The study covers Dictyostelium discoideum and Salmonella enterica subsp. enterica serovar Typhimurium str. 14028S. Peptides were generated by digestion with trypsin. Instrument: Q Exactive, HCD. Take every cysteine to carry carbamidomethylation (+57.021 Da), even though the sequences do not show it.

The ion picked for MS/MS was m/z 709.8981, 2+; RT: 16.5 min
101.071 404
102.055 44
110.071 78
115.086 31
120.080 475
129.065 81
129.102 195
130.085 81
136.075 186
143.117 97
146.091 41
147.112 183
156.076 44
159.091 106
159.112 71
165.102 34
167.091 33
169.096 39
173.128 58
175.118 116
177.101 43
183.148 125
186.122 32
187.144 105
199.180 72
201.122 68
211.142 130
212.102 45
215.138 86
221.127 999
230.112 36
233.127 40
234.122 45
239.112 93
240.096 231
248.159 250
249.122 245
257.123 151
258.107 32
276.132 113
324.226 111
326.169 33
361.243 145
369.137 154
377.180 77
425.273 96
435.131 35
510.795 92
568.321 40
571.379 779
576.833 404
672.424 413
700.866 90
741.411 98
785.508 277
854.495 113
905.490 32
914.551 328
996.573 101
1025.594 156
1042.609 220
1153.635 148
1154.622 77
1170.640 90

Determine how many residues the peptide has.
The peptide has 12 residues.

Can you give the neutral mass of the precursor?
1417.782 Da, i.e. (m/z − 1.00728) × 2.

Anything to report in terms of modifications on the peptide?
Nope.

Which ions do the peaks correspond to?
147.112 → y1+ +K
248.159 → y2+ +T
361.243 → y3+ +L
571.379 → y5+ +PL
672.424 → y6+ +T
785.508 → y7+ +L
914.551 → y8+ +E
1042.609 → y9+ +Q
249.122 → b2+ +TF
377.180 → b3+ +Q
129.102 → y1-H2O+
130.085 → y1-NH3+
576.833 → y10-H2O++
221.127 → a2+
183.148 → internal-PL-CO
187.144 → internal-LT-CO
211.142 → internal-PL
215.138 → internal-LT
230.112 → internal-QE-CO
240.096 → internal-QE-H2O
257.123 → internal-QQ
258.107 → internal-QE
276.132 → internal-FQ
324.226 → internal-PLL
425.273 → internal-LTPL
101.071 → Q immonium
102.055 → E immonium
120.080 → F immonium

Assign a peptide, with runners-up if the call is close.
TFQQELTPLLTK, probability 99%

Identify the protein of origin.
Protein SEY1 homolog (DDB_0206311, Q54W90, Dictyostelium discoideum), residues 603 to 614.

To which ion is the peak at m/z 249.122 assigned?
The identity of the m/z 249.122 peak is b2+: the first 2 residues (TF), charge 1+.